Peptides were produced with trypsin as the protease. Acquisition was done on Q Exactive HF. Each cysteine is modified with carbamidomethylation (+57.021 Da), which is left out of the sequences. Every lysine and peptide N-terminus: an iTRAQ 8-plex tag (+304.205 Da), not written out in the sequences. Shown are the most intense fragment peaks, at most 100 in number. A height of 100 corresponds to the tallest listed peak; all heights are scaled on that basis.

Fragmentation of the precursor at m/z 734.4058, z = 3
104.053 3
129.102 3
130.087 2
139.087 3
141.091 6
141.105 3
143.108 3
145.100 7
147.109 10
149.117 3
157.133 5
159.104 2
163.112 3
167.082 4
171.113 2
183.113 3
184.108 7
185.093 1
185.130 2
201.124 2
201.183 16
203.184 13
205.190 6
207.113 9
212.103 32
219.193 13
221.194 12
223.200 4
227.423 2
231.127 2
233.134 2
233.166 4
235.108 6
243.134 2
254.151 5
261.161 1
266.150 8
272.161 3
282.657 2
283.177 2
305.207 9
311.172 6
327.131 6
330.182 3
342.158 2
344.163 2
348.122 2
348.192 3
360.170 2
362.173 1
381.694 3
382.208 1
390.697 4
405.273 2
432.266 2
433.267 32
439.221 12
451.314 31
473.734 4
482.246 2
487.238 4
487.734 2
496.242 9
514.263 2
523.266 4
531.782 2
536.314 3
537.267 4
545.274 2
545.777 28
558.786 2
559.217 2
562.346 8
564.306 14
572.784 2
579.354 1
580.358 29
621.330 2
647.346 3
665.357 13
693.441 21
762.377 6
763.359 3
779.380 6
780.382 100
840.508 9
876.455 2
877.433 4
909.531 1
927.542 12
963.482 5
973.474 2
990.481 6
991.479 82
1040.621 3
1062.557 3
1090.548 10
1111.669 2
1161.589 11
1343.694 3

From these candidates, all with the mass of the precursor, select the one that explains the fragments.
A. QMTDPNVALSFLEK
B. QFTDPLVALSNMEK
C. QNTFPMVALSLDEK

Answer A: QMTDPNVALSFLEK. Compare the matched b and y ions: 15 for A, 3 for B and 4 for C.

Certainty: 0.99
Fragment matches: {"104.053": "imm(M)", "171.113": "internal VA", "183.113": "internal LS-H2O", "184.108": "internal PN-CO", "201.124": "internal LS", "207.113": "internal SF-CO", "212.103": "internal PN", "233.166": "internal FL-CO", "235.108": "internal SF", "243.134": "internal LE", "254.151": "internal ALS-H2O", "261.161": "internal FL", "272.161": "internal ALS", "311.172": "internal PNV", "327.131": "internal DPN", "330.182": "internal LSF-H2O", "348.122": "internal MTD", "348.192": "internal LSF", "382.208": "internal PNVA", "405.273": "a1", "433.267": "b1", "451.314": "y1", "536.314": "a2", "562.346": "y2-H2O", "564.306": "b2", "580.358": "y2", "647.346": "b3-H2O", "665.357": "b3", "693.441": "y3", "762.377": "b4-H2O", "763.359": "b4-NH3", "780.382": "b4", "840.508": "y4", "876.455": "y13-NH3^2", "877.433": "b5", "909.531": "y5-H2O", "927.542": "y5", "963.482": "a6", "973.474": "b6-H2O", "991.479": "b6", "1040.621": "y6", "1090.548": "b7", "1111.669": "y7", "1161.589": "b8", "1343.694": "b10-H2O"}